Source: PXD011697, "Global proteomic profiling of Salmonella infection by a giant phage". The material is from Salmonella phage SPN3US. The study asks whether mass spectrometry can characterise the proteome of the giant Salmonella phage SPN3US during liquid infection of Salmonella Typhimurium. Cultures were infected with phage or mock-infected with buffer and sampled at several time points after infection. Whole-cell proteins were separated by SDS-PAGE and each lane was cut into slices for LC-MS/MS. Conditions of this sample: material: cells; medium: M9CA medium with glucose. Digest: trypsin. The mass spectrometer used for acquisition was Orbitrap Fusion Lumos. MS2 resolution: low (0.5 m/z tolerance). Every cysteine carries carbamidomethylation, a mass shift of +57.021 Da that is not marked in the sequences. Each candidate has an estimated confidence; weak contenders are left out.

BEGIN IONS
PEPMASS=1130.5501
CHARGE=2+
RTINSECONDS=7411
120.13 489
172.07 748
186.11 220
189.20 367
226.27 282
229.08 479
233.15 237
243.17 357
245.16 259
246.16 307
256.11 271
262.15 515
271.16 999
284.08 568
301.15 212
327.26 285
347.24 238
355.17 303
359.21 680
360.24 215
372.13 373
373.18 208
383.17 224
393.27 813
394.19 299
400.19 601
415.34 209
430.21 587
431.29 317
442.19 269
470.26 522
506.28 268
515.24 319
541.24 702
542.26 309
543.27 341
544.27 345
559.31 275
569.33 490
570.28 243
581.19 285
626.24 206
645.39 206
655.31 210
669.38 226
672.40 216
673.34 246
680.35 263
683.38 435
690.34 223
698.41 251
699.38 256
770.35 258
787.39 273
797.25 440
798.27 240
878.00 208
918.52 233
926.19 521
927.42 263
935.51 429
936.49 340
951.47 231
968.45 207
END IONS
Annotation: b3 = 271.16 | y4 = 393.27 | b2 = 172.07 | b4 = 400.19 | imm. F = 120.13 | b7 = 683.38 | y9 = 935.51 | y2 = 189.20 | a3 = 243.17 | y3 = 246.16 | y4 13C = 394.19 | y6-H2O = 559.31 | y5 = 506.28 | y7-H2O = 673.34 | y9-NH3 = 918.52 | b9-NH3 = 951.47 | b4-NH3 = 383.17 | a7 = 655.31 | b9 = 968.45
Candidate: GNVEPGEWVEVEPFNALFGGL
Certainty: 99%
PTMs: none
Molecular formula: C105H150N24O32
Theoretical neutral mass: 2259.0848 Da
Intensity explained: 35%
Bonds covered: 10 of 20
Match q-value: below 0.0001
Neutral mass: 2259.086 Da
Residues the ladder does not order: G1-N2, P5-E7, W8-V9, E10-E12, P13-A16, G20-L21